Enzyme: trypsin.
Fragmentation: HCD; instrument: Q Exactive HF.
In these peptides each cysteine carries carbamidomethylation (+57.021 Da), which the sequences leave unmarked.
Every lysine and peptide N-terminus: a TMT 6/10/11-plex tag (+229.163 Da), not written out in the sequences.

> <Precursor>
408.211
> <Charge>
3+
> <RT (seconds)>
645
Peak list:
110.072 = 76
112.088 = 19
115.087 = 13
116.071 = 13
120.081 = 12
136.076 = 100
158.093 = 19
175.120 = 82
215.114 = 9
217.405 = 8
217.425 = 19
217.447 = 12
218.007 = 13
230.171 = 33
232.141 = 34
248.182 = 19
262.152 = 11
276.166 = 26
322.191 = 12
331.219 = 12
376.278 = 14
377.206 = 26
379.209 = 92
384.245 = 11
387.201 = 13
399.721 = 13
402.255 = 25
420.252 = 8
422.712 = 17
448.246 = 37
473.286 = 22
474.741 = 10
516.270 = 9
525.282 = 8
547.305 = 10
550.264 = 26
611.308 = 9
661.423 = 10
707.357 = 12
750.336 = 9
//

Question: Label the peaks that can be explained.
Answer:
y1+	175.120
y2+	331.219
b1+	377.206
b2+	448.246
y1-NH3+	158.093
b2-CH4SO+	384.245
a2+	420.252
imm(H)	110.072
imm(R-NH3)	112.088
imm(F)	120.081
cleaved tag	230.171

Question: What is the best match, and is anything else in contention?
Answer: M(ox)AHCFRR
Chance of being right: 98%

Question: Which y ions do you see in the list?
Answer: y1 and y2.

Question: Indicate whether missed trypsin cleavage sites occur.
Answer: Yes: after R6 (1 in all).